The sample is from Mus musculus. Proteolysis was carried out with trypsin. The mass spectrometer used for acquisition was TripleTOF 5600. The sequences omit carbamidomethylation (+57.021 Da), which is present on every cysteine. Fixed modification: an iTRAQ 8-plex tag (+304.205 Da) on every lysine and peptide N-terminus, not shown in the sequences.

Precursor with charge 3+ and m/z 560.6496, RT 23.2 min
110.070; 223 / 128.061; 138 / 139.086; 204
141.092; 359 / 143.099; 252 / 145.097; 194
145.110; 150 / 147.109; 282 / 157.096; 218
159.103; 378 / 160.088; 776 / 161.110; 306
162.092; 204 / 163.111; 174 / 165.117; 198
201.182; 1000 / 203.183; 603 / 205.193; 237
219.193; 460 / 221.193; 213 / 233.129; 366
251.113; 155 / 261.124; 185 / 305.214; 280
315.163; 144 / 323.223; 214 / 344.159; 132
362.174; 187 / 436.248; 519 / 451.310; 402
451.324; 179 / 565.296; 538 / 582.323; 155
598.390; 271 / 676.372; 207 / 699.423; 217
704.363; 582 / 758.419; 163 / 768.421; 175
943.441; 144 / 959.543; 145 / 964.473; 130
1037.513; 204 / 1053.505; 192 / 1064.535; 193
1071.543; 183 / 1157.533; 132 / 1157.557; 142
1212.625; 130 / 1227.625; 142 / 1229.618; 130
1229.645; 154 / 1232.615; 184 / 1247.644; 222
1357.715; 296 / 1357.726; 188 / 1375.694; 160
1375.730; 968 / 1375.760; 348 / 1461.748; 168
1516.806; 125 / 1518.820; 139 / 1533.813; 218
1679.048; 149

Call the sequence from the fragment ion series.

The precursor at m/z 560.6496, charge 3+, has a neutral mass of 1678.927 Da.

y ladder from the C-terminus, baseline water + proton = 19.018:
y1 451.324: +432.306 = K(+304.21)
y2 598.390: +147.066 = F
y3 699.423: +101.033 = T
y5 959.543: +260.120 = a gap, perhaps L/I + M(+15.99), or P + Y
Gap between the last y ion and the whole peptide (MH+): 720.39 = an unread stretch

Reading from the N-terminal end, the b series starts at a proton (1.007):
b1 436.248: +435.241 = M with the terminal +304.21
b2 565.296: +129.048 = E
b? 1229.618: +664.322 = an unread stretch
The whole peptide (MH+ - H2O) lies 432.31 above the last b ion, matching K(+304.21)

b 565.296 plus y 959.543 differs from the neutral mass plus two protons by 156.10 = R

These steps get as far as MER{260.120}TFK, leaving the gaps open.

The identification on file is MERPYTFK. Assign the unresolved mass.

260.120: PY, 260.116 by calculation
The peptide's calculated mass is 1678.933 Da.

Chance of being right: 99%
Peak annotations:
704.363 → b3-NH3
565.296 → b2
436.248 → b1
598.390 → y2
699.423 → y3
1064.535 → b6-H2O
451.324 → y1
959.543 → y5
1229.618 → b7
964.473 → b5-NH3
1212.625 → b7-NH3